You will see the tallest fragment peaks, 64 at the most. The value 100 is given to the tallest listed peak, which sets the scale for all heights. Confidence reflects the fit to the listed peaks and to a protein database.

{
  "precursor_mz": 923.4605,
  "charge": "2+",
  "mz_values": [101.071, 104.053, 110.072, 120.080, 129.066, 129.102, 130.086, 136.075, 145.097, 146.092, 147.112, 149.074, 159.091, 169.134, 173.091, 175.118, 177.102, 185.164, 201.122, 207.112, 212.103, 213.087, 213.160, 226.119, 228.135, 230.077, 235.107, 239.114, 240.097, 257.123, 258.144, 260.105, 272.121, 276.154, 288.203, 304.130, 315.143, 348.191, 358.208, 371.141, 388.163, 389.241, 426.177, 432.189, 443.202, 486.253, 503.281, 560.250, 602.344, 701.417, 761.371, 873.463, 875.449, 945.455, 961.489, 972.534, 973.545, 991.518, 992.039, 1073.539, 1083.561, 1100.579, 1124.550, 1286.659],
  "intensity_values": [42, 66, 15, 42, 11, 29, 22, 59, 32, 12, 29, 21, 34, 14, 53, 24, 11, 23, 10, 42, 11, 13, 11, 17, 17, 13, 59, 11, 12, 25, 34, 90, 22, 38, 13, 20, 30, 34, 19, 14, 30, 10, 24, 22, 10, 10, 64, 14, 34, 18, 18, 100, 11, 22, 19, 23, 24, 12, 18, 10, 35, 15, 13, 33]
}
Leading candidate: TAMQQWQVGDVVNLEK
Estimated confidence: 0.99
Modified residues: none
Theoretical neutral mass: 1844.9091 Da
Precursor mass error: -1.4 ppm
Intensity explained: 61%
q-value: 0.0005
Observed mass: 1844.906 Da
What each peak is:
mz,ion
873.46,y8+
260.11,int MQ
104.05,Imm-M
503.28,y4+
173.09,b2+
101.07,Imm-Q
276.15,y2+
1083.56,y10-NH3+
602.34,y5+
258.14,y2-H2O+
159.09,Imm-W
1286.66,y11+
145.10,a2+
388.16,int MQQ
315.14,int QW
147.11,y1+
129.10,y1-H2O+
257.12,int QQ
973.55,y9+ 13C
972.53,y9+
272.12,int VGD
130.09,y1-NH3+
432.19,b4+
304.13,b3+
701.42,y6+
228.14,int QV
1100.58,y10+
560.25,b5+
443.20,int QQW
389.24,y3+
486.25,y4-NH3+

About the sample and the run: Enzyme used for proteolysis: trypsin. What were the spectra measured on? Q Exactive. Multiply charged fragments may be listed at their singly charged m/z, since the data were charge-deconvoluted.